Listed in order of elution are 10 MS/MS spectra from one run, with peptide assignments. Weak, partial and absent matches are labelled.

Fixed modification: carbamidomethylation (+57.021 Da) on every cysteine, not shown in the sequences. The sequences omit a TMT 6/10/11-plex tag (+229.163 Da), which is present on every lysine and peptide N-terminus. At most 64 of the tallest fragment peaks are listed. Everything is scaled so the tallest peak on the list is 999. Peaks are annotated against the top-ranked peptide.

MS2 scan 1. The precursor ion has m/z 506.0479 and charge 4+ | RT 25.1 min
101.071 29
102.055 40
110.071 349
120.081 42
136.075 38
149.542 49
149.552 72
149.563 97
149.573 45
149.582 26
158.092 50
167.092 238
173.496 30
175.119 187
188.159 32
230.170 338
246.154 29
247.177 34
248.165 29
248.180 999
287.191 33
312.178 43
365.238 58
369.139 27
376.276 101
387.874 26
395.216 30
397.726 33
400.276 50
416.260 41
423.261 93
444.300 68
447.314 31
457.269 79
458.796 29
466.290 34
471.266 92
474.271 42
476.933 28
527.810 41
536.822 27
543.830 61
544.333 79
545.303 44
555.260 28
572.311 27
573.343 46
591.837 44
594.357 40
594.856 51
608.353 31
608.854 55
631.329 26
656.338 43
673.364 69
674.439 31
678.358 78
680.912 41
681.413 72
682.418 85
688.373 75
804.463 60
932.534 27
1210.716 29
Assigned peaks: no ion series assigned
Candidate: no confident match

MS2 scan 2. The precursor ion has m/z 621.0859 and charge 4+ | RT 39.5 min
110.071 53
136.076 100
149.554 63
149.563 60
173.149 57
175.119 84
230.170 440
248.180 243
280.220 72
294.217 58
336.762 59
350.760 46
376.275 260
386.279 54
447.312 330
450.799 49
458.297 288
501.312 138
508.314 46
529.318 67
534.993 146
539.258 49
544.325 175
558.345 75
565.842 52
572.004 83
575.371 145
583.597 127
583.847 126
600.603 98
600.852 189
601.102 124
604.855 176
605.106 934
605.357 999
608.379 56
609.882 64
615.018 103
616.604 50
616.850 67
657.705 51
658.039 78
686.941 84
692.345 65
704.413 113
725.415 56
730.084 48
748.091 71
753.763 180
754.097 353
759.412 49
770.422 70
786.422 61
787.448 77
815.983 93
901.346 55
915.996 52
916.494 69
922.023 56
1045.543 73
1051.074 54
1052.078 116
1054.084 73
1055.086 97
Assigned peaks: no ion series assigned
Candidate: no confident match

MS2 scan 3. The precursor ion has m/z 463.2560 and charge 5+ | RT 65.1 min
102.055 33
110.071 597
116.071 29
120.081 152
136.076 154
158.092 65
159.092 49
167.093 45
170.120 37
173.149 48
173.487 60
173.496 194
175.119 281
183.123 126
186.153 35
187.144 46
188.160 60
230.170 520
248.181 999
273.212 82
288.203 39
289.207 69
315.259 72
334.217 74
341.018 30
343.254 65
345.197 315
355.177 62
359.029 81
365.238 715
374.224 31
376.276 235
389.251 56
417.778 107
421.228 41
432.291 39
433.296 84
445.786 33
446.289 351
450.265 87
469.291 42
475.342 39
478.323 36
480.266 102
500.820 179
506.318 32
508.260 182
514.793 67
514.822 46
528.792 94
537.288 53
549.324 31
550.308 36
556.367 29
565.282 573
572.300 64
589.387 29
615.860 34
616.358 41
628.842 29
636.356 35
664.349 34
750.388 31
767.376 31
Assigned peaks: no ion series assigned
Candidate: unidentified

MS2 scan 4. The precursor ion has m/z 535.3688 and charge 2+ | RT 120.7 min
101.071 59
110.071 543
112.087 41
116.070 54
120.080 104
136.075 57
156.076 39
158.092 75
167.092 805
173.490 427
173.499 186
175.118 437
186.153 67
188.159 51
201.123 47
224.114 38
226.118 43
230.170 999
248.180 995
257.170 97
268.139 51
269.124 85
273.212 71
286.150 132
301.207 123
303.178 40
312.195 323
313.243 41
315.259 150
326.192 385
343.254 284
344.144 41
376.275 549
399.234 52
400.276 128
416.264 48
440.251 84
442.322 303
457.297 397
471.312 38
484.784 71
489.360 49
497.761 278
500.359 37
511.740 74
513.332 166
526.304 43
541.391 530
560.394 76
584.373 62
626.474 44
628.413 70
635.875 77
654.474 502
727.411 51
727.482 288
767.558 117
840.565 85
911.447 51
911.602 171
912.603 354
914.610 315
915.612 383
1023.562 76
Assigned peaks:
175.118  y1 +R
303.178  y2 +Q
416.264  y3 +L
628.413  y5 +VL
727.482  y6 +V
343.254  b1 +I
442.322  b2 +V
541.391  b3 +V
654.474  b4 +L
767.558  b5 +L
158.092  y1-NH3
286.150  y2-NH3
399.234  y3-NH3
315.259  a1
101.071  Q immonium
112.087  R-NH3 immonium
230.170  intact tag
Candidate: IVVLLQR - 0.85; or none of these - 0.15
Modified residues: only the fixed ones
Stretches of unproven order: none

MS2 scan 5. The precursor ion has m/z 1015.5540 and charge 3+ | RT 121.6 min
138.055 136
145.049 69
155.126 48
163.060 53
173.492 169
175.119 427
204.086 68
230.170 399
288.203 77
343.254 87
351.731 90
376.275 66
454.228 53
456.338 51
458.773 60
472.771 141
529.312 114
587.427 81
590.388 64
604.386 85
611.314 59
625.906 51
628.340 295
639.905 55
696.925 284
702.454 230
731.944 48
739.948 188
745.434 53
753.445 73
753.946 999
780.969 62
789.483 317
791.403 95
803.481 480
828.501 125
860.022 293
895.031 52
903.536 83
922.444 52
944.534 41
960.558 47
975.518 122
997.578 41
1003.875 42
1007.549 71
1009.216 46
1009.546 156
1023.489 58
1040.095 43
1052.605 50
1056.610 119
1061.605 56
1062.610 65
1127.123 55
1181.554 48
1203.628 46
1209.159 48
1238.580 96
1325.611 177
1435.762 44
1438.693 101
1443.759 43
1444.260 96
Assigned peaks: no ion series assigned
Candidate: no peptide assigned

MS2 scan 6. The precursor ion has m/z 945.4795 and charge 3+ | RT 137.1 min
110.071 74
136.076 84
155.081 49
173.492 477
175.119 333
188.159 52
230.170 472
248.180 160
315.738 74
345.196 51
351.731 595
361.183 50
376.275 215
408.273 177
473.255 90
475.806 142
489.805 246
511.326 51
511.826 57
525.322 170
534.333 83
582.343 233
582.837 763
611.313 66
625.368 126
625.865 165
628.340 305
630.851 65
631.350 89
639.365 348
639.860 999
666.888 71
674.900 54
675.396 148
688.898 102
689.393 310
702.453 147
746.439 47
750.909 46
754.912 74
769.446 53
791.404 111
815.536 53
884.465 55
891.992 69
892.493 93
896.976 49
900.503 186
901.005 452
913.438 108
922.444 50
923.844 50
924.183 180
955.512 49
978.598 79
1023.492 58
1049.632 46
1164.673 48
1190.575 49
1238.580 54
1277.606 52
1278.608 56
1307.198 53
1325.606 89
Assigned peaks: no ion series assigned
Candidate: no peptide assigned

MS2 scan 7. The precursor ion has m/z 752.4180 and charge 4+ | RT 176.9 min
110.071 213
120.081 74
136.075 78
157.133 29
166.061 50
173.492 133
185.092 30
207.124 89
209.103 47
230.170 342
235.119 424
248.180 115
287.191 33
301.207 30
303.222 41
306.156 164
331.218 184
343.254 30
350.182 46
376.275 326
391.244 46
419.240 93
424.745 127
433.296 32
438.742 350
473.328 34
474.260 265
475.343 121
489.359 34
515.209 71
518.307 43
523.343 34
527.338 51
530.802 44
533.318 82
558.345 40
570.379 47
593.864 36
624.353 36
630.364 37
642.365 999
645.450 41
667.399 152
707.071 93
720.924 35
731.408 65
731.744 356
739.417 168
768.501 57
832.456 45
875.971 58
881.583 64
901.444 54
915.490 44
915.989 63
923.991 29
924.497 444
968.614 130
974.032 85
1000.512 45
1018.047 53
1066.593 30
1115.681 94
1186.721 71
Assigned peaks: no ion series assigned
Candidate: no peptide assigned

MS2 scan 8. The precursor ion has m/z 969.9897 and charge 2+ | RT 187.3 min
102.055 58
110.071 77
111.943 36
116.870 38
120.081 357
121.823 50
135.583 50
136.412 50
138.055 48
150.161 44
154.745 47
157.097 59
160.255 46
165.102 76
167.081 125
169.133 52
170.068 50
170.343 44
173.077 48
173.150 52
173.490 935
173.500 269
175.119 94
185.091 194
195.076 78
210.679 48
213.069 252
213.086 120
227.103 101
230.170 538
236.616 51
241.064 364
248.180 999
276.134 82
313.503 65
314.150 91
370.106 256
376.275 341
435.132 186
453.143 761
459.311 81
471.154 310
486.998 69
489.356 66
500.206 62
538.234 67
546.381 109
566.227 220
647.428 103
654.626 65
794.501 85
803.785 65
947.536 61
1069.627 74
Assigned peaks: no ion series assigned
Candidate: no reliable match

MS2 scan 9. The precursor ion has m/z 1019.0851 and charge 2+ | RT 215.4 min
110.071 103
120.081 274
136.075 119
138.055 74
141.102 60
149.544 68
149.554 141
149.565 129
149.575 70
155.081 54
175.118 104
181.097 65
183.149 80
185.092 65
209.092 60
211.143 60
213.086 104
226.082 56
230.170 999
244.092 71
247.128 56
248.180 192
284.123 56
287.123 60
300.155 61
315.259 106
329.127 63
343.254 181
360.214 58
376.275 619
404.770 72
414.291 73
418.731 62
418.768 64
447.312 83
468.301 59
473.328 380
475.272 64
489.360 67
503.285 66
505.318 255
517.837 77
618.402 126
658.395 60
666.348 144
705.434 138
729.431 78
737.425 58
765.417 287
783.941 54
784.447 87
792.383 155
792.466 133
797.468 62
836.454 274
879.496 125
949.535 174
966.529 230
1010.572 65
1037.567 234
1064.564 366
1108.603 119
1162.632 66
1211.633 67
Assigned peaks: no ion series assigned
Candidate: no peptide assigned

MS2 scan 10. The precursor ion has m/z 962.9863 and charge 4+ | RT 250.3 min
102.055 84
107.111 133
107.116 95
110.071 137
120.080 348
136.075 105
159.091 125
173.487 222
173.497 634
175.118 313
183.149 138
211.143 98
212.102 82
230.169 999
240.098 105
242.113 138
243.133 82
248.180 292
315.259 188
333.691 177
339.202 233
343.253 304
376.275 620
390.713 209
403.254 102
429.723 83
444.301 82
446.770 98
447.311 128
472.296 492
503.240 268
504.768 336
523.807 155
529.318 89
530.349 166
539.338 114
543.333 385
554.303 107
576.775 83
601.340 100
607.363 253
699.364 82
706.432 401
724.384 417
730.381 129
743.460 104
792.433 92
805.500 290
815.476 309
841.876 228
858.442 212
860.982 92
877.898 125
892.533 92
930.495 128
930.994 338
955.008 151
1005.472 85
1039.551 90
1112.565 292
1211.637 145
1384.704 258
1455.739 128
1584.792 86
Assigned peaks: no ion series assigned
Candidate: unknown

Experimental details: The sample was obtained from Sus scrofa domesticus. Recorded for this sample: strain: Large White; material: myocardial tissue. The digestion used trypsin. Instrument: Orbitrap Fusion, HCD.